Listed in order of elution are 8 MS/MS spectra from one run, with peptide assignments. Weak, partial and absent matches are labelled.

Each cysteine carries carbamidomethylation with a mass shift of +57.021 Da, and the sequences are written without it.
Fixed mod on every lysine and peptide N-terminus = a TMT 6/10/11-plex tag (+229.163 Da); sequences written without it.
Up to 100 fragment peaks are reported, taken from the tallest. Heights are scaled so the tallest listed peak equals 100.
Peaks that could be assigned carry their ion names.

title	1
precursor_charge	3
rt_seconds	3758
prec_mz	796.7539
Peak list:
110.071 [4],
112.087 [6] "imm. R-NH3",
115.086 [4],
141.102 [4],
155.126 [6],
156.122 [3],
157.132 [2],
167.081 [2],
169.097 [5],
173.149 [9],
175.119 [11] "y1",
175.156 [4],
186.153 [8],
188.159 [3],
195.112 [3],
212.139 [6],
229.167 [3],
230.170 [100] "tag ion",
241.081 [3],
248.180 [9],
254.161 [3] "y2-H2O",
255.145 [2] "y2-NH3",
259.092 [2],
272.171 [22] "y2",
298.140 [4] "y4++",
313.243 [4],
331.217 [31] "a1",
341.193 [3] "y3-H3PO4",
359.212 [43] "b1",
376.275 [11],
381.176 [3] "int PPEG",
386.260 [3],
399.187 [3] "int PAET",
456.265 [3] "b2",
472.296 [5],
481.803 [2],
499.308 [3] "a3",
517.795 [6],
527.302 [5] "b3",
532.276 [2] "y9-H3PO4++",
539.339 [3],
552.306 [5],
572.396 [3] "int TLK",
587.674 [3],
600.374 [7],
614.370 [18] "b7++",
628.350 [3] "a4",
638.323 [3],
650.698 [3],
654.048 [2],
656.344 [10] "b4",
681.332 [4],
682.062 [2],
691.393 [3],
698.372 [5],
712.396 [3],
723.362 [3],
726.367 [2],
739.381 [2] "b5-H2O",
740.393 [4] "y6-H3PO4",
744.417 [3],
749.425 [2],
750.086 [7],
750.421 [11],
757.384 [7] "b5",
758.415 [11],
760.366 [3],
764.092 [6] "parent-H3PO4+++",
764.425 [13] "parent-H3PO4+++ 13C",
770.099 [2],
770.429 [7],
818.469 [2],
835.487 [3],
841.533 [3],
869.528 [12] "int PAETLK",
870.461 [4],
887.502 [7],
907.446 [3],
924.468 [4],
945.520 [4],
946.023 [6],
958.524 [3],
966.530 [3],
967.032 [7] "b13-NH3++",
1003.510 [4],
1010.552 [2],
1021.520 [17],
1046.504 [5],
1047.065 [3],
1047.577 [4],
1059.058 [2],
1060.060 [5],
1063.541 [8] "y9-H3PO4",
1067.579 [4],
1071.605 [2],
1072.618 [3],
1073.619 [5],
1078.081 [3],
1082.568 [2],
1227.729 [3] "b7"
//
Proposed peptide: EPAETLKPPEGWRS[+79.9663]PR
Assignment confidence: almost certain, 99%

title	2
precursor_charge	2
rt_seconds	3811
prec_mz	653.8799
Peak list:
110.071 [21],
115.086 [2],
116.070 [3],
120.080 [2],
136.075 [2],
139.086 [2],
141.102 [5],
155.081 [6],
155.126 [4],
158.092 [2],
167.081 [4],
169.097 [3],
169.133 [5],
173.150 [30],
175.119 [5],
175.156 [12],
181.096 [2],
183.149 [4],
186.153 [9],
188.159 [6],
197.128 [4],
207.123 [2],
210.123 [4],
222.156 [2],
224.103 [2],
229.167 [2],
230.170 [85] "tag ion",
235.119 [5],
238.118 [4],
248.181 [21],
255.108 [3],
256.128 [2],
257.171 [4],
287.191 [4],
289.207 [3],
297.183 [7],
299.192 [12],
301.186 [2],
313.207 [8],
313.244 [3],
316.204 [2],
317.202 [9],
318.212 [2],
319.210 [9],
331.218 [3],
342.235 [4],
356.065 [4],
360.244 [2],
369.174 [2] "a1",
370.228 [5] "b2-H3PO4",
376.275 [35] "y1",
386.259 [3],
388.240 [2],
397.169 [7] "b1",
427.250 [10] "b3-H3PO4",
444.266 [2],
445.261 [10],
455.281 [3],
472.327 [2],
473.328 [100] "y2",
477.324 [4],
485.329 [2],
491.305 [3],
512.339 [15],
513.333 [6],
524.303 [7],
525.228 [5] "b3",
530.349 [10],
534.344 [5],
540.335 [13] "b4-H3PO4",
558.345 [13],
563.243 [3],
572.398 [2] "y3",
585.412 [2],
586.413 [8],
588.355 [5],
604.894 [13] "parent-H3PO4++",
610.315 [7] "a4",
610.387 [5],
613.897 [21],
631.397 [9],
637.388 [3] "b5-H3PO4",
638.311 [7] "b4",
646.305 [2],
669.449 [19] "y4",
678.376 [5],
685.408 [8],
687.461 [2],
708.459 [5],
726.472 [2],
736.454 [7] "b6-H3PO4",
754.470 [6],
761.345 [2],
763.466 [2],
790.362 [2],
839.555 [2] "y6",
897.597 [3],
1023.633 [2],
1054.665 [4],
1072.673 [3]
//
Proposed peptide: S[+79.9663]AGLPVPK
Assignment confidence: almost certain, 99%

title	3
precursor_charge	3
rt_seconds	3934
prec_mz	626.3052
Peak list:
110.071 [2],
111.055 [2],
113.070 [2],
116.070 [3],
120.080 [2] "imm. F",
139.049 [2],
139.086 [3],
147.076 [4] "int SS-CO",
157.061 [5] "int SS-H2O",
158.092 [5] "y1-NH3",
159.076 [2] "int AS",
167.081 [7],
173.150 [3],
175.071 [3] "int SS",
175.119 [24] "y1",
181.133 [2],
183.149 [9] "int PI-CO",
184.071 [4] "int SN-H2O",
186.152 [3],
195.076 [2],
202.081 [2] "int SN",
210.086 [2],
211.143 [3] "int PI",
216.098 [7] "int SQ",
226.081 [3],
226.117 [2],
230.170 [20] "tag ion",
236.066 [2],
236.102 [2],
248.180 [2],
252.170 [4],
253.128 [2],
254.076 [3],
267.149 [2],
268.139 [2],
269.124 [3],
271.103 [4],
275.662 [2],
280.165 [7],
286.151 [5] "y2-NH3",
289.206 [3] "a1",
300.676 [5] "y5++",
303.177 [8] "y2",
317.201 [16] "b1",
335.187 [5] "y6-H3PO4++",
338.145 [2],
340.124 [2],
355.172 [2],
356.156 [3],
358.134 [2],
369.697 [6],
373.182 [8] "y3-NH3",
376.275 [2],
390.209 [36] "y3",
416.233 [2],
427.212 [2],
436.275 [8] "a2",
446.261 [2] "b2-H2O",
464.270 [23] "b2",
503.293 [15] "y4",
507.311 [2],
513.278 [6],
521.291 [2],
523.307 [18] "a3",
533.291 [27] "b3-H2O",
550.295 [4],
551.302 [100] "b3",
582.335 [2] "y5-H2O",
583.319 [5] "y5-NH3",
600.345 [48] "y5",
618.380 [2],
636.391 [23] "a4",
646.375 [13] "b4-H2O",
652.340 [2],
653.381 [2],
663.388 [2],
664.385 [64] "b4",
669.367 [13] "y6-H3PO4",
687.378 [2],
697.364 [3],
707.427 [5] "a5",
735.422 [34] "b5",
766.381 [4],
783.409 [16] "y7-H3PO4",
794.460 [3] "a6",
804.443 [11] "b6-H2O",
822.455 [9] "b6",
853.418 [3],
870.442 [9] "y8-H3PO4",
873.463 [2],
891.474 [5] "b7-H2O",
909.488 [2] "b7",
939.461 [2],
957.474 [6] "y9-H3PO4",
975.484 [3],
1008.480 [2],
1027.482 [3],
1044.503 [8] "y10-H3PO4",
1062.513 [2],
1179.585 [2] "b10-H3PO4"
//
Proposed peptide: SFSLASSSNS[+79.9663]PISQR
Assignment confidence: almost certain, 98%

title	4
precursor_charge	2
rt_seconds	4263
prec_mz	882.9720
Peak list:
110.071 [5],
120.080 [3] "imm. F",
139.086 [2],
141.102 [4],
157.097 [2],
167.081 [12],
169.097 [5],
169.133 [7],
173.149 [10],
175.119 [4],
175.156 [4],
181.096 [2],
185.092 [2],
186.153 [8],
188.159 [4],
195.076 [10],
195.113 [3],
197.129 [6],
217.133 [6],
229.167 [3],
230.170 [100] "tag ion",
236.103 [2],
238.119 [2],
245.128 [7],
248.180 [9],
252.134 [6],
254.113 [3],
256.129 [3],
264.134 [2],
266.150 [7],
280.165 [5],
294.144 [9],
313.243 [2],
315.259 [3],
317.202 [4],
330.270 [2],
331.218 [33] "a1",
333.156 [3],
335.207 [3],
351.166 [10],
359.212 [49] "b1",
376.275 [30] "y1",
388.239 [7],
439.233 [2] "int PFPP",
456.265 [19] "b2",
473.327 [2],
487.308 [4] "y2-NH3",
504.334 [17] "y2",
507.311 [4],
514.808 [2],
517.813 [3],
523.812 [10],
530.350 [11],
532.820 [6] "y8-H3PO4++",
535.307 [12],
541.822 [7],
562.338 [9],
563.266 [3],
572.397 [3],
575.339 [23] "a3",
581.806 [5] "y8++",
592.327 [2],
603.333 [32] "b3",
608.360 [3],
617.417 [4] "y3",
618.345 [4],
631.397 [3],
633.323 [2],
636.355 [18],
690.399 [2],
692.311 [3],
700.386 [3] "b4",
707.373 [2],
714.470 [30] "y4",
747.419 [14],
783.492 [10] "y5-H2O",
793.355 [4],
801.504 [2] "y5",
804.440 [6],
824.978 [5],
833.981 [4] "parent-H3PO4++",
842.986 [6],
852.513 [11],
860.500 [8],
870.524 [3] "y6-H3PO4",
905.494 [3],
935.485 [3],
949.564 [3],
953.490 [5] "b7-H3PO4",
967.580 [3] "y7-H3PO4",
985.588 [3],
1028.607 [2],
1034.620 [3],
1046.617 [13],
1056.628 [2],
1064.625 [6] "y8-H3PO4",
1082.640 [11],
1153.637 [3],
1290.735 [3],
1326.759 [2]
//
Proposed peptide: EPFPPS[+79.9663]SPLQK
Assignment confidence: about even, 50%
Alternatives: EPFPPSS[+79.9663]PLQK [about even, 50%]
Too few site-determining ions to place the modification firmly.

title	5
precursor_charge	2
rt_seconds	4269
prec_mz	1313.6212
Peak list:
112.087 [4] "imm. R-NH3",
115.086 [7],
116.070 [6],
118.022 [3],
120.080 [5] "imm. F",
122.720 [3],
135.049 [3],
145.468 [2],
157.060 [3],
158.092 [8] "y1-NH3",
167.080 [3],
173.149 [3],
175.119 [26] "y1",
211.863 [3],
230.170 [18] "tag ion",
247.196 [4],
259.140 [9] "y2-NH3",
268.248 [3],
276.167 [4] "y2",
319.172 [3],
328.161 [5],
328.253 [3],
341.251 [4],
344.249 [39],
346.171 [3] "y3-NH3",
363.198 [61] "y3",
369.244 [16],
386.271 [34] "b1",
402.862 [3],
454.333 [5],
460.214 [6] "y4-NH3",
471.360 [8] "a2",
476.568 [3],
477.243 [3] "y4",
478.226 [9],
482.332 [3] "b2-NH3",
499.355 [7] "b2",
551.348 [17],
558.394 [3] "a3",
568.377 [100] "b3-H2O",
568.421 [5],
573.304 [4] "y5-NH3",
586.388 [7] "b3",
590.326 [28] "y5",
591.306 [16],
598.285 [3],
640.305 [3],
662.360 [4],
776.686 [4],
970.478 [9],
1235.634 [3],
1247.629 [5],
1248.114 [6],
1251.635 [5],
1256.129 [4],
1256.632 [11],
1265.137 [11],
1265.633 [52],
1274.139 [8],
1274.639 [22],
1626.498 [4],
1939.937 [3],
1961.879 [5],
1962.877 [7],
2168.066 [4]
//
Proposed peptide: RLSPPSSS[+79.9663]AASSYSFSDLNSTR
Assignment confidence: less likely, 15%
Alternatives: RLSPPS[+79.9663]SSAASSYSFSDLNSTR [less likely, 10%]; RLSPPSSSAASSYSFS[+79.9663]DLNSTR [less likely, 10%]; RLSPPSSSAAS[+79.9663]SYSFSDLNSTR [less likely, 10%]; other [about even, 55%]
Too few site-determining ions to place the modification firmly.

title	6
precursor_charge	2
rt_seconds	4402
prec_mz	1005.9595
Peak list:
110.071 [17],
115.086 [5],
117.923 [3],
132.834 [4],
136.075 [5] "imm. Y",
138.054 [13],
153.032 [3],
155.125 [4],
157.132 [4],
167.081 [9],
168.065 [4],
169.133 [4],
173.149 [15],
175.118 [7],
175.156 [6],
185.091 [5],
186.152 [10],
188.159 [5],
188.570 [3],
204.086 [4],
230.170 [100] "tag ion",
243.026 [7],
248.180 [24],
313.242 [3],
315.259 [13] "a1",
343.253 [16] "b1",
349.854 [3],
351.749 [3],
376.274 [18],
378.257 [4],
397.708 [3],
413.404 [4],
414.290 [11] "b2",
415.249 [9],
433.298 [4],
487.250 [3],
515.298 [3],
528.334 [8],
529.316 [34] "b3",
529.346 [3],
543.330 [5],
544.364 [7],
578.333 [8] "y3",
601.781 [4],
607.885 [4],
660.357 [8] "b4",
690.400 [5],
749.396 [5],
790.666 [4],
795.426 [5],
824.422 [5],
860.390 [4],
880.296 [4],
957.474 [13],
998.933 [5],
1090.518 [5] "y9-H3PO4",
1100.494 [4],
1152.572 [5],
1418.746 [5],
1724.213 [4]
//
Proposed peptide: LADMYGGVDS[+79.9663]DKDS
Assignment confidence: more likely than not, 75%
Alternatives: LADMY[+79.9663]GGVDSDKDS [less likely, 15%]
Too few site-determining ions to place the modification firmly.

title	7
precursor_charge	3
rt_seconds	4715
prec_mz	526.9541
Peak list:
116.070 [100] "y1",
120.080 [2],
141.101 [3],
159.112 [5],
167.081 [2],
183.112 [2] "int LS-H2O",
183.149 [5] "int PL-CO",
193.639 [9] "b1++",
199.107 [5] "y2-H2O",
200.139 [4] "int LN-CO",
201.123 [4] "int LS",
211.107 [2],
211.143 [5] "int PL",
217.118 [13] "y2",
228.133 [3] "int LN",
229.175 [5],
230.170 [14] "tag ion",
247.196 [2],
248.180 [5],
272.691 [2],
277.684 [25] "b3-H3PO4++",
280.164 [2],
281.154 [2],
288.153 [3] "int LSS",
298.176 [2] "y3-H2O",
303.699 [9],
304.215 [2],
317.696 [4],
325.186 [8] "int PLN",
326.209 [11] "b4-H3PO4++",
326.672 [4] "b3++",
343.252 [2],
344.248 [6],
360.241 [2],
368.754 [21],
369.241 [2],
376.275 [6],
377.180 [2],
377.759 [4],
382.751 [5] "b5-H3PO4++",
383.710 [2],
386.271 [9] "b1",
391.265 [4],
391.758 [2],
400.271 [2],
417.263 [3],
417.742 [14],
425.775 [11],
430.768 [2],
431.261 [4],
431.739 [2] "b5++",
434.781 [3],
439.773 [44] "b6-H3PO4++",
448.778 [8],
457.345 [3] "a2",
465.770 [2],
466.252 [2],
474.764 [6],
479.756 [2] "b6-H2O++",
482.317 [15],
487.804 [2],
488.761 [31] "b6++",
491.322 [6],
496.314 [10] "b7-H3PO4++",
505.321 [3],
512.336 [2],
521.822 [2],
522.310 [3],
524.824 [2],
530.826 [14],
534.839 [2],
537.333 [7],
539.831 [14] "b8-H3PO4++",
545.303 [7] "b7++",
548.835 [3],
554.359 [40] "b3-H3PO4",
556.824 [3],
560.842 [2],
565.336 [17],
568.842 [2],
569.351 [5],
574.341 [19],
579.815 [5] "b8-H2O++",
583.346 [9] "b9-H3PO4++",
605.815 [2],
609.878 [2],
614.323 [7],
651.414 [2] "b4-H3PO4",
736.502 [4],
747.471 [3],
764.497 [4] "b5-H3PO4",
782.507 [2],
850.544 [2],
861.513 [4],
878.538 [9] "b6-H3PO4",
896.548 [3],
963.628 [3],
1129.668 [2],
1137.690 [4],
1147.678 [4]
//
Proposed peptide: RVS[+79.9663]PLNLSSVTP
Assignment confidence: almost certain, 99%

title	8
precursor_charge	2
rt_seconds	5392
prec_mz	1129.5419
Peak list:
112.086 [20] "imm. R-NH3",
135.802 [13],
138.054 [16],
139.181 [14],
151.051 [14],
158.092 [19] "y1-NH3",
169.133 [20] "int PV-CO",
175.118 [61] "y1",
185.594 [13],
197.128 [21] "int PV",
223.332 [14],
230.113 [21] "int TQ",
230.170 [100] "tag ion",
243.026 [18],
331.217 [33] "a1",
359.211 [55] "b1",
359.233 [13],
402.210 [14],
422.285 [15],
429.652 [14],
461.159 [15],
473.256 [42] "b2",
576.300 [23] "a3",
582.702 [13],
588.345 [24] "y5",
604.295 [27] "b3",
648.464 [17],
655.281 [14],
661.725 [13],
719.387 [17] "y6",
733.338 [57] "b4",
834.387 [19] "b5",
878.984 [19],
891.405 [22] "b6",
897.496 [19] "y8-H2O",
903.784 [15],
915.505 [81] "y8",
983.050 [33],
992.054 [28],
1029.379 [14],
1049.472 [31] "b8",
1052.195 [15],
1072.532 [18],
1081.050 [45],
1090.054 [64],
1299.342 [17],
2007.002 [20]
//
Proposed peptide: ENMETGTGLT[+79.9663]PVMTQALR
Assignment confidence: almost certain, 98%

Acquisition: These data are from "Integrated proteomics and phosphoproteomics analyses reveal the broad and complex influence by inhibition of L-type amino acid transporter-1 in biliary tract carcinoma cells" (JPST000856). The sample was obtained from Homo sapiens. Experimental condition: strain: HuCCT1; material: biliary tract cancer cells; extract: IMAC phosphopeptide enrichment. enzyme=trypsin. The peptides were measured on Q Exactive.